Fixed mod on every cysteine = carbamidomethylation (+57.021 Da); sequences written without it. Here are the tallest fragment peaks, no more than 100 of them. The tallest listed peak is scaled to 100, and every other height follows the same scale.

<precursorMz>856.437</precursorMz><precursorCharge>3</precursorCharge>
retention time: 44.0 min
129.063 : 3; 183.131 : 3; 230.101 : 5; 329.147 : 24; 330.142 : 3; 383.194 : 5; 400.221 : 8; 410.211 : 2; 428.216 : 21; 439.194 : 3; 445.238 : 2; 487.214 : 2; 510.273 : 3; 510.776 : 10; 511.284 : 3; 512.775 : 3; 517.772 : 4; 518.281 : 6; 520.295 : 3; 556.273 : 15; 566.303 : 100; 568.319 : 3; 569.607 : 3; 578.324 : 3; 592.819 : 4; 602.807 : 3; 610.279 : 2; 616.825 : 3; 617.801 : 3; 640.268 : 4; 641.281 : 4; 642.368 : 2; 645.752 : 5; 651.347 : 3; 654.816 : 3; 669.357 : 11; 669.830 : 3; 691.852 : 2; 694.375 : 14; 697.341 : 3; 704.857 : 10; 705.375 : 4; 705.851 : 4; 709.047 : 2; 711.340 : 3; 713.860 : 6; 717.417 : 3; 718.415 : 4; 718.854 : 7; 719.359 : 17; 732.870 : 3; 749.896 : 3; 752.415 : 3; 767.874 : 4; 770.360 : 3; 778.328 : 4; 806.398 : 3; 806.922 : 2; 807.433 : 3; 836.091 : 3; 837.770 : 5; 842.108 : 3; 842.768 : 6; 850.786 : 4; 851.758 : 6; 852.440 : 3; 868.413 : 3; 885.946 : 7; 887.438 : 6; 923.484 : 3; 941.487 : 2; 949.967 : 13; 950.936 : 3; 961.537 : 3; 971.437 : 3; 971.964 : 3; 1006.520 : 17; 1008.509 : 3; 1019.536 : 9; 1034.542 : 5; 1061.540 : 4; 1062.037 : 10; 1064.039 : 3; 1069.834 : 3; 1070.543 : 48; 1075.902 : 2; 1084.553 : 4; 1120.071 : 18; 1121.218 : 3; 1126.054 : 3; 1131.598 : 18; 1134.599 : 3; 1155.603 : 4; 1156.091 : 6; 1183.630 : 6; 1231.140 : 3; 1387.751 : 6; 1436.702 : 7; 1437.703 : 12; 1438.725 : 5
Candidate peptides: {"AGEAVQLQCLAHGTPPLTFQWSR": 0.99}
Mods: only the fixed ones; Elemental formula: C114H175N33O33S; Monoisotopic mass: 2566.2751 Da; Matched intensity: 55%; Bond coverage: 11 of 22; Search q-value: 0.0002; Neutral mass: 2566.289 Da; Residues the ladder does not order: A1-E3, C9-L10, H12-G13, P16-R23
Peak labels: 1034.54 = y8 | 517.77 = y8²⁺ | 1131.60 = y9 +P | 566.30 = y9²⁺ | 616.83 = y10²⁺ +T | 713.86 = y12²⁺ +HG | 885.95 = y15²⁺ +CLA | 949.97 = y16²⁺ +Q | 1006.52 = y17²⁺ +L | 1120.07 = y19²⁺ +VQ | 1155.60 = y20²⁺ +A | 329.15 = b4 | 428.22 = b5 +V | 556.27 = b6 +Q | 669.36 = b7 +L | 1070.54 = b10 +QCL | 1436.70 = b14 | 718.85 = b14²⁺ | 806.40 = y6-H2O | 704.86 = y12-H2O²⁺ | 1061.54 = y18-H2O²⁺ | 1062.04 = y18-NH3²⁺ | 410.21 = b5-H2O | 651.35 = b7-H2O | 400.22 = a5

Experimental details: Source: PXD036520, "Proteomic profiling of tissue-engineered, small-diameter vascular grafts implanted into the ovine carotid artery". The biological material was derived from Ovis aries. Proteomic profiling of biodegradable small-diameter tissue-engineered vascular grafts explanted from the sheep carotid artery after long-term implantation, to find molecular signatures of graft remodelling or failure. Grafts are compared with intact contralateral carotid arteries from the same animals. Digestion protease: trypsin. The spectra were recorded on timsTOF Pro.